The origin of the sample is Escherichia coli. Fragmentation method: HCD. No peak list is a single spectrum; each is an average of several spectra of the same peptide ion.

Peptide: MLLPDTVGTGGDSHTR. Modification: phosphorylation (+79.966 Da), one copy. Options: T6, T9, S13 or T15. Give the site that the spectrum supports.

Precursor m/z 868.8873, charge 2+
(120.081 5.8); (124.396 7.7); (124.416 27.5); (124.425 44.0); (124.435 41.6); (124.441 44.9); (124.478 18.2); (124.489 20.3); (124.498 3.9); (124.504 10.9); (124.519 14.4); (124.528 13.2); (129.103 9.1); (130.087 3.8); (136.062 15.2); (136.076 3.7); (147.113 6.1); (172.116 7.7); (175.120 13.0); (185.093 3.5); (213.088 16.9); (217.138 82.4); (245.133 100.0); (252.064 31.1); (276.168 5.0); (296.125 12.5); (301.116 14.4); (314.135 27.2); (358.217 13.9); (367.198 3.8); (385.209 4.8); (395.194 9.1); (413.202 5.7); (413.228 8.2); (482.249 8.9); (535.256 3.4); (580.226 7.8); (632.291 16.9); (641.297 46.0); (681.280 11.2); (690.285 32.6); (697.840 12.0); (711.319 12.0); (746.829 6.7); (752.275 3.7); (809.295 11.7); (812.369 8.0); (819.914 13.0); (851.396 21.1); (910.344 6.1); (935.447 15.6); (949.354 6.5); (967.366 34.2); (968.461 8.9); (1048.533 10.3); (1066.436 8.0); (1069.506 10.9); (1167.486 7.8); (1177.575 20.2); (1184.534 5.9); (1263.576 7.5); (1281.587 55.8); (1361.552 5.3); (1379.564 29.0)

S13, not T15, is consistent with y2 at 276.168 and y3 at 413.228. S13 fits y4 at 580.226, y6 at 752.275 and y7 at 809.295; the alternative, T9, fails to. y7 at 809.295, y9 at 967.366 and y10 at 1066.436 will fit S13 but will not fit T6. The site is S13: MLLPDTVGTGGDS(ph)HTR.

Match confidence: 98%
Peaks accounted for: {"y1": 175.120, "int(PD-CO)": 185.093, "int(PD)": 213.088, "a2": 217.138, "b2": 245.133, "y2": 276.168, "int(PDT-H2O)": 296.125, "int(PDT)": 314.135, "b3": 358.217, "int(PDTV)": 413.202, "y3": 413.228, "y4-H3PO4": 482.249, "y11-H3PO4++": 535.256, "y4": 580.226, "y13-H3PO4++": 641.297, "y13-H2O++": 681.280, "y13++": 690.285, "y14-H3PO4++": 697.840, "y7-H3PO4": 711.319, "y14++": 746.829, "y6": 752.275, "y7": 809.295, "y8-H3PO4": 812.369, "y8": 910.344, "y9-H2O": 949.354, "y9": 967.366, "y10-H3PO4": 968.461, "y10": 1066.436, "y11-H3PO4": 1069.506, "y11": 1167.486, "y12-H3PO4": 1184.534, "y13-H3PO4": 1281.587, "y13-H2O": 1361.552, "y13": 1379.564}